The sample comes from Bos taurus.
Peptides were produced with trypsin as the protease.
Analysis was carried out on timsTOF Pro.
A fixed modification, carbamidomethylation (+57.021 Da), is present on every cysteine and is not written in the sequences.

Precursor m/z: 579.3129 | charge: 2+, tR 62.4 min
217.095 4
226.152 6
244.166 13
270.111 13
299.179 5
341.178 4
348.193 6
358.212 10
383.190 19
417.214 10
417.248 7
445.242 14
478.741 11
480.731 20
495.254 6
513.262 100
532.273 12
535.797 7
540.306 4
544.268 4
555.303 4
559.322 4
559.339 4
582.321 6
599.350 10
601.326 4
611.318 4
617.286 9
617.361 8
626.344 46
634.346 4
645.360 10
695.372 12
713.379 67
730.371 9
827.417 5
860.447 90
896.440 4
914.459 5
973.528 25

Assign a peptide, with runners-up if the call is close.
SPLFSLPGDPK
ID confidence: near certain, 99%

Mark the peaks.
513.262 -> y5 | 860.447 -> y8 | 713.379 -> y7 | 626.344 -> y6 | 973.528 -> y9 | 383.190 -> internal LPGD | 445.242 -> b4 | 244.166 -> y2 | 532.273 -> b5 | 695.372 -> y7-H2O | 645.360 -> b6 | 358.212 -> internal PLF | 617.361 -> a6 | 535.797 -> y10^2 | 417.248 -> a4 | 348.193 -> y7-H2O^2 | 226.152 -> y2-H2O | 495.254 -> y5-H2O | 914.459 -> b9 | 341.178 -> y3-H2O | 896.440 -> b9-H2O

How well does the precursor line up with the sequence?
Error -1.4 ppm vs. calculated m/z 579.3137.

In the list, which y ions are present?
y2, y5, y6, y7, y8, y9 and y10.

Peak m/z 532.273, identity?
Ion: b5. m/z: 532.273. Corresponds to the first 5 residues (SPLFS), charge 1+.

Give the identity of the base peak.
The annotation at m/z 513.262 is y5, which stands for the last 5 residues (PGDPK), charge 1+.